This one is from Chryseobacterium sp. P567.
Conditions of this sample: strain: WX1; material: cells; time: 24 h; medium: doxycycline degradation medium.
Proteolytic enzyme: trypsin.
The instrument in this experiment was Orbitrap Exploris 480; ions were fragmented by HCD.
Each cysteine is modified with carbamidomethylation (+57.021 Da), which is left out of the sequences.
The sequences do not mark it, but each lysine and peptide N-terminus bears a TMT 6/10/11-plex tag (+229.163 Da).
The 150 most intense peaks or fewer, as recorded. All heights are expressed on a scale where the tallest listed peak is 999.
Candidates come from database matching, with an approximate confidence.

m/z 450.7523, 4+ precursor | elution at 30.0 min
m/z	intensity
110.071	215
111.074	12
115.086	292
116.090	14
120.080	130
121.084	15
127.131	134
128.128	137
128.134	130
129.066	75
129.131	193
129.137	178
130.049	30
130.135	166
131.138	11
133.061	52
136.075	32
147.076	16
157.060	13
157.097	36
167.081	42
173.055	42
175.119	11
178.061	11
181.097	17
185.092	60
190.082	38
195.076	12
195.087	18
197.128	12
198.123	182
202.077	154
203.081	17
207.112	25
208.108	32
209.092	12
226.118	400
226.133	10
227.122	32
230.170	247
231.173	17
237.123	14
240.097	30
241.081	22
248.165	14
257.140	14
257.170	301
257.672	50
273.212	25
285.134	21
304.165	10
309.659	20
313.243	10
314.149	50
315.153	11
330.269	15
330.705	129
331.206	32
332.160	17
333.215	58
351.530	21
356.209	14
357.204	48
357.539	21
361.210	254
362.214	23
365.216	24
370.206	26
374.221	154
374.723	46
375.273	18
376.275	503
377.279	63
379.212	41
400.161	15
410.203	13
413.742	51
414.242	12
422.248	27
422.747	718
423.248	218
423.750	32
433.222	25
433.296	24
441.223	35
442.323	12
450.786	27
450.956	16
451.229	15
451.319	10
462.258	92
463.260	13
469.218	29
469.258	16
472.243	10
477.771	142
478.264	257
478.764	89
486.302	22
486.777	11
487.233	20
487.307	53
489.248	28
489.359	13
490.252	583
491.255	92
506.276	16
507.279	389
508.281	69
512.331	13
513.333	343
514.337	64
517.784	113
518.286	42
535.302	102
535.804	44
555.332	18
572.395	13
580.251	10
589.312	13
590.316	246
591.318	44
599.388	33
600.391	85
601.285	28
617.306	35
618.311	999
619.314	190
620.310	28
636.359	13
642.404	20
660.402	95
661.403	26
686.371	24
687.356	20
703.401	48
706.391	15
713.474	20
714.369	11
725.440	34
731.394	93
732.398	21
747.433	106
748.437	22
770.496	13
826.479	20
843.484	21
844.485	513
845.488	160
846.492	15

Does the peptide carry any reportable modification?
The answer is no.

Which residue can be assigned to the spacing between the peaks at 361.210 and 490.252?
gap=129.042; residue=glutamate (E); residue mass=129.043

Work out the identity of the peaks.
618.311 b3, 422.747 y5²⁺, 490.252 b2, 844.485 y5, 376.275 y1, 226.118 PQ internal, 513.333 y2, 257.170 y2²⁺, 478.264 y6-NH3²⁺, 361.210 b1, 230.170 tag ion, 590.316 a3, 423.248 y5²⁺ 13C, 110.071 Imm-H, 129.131 tag reporter, 619.314 b3 13C, 198.123 PQ-CO internal, 129.137 tag reporter, 130.135 tag reporter, 845.488 y5 13C, 374.221 y4²⁺, 477.771 y6-H2O²⁺, 128.128 tag reporter, 127.131 tag reporter, 120.080 Imm-F, 128.134 tag reporter, 330.705 y3²⁺, 747.433 y4, 535.302 y7²⁺, 660.402 y3, 731.394 b4, 462.258 a2, 491.255 b2 13C, 478.764 y6-NH3²⁺ 13C, 514.337 y2 13C, 377.279 y1 13C, 185.092 PS internal, 333.215 a1, 413.742 y5-H2O²⁺, 314.149 PSF-H2O internal, 257.672 y2²⁺ 13C, 703.401 a4, 357.204 y7³⁺, 374.723 y4²⁺ 13C, 591.318 a3 13C, 535.804 y7²⁺ 13C, 167.081 PS-H2O internal, 157.097 PS-CO internal, 227.122 PQ internal 13C, 423.750 y5²⁺ 13C2, 331.206 y3²⁺ 13C, 469.218 PSFH internal, 601.285 b3-NH3, 661.403 y3 13C, 365.216 y4-H2O²⁺, 362.214 b1 13C, 748.437 y4 13C, 732.398 b4 13C, 285.134 FH internal, 357.539 y7³⁺ 13C, 826.479 y5-H2O, 231.173 tag ion 13C, 332.160 PSF internal, 121.084 Imm-F 13C, 846.492 y5 13C2, 257.140 FH-CO internal, 463.260 a2 13C, 410.203 PQPS internal, 111.074 Imm-H 13C, 414.242 y5-H2O²⁺ 13C, 714.369 b4-NH3, 486.777 y6²⁺, 131.138 tag reporter, 315.153 PSF-H2O internal 13C, 472.243 b2-H2O

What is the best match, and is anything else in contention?
MEQLPQPSFHK
Conf.: 0.99

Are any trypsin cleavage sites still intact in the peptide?
No missed cleavages.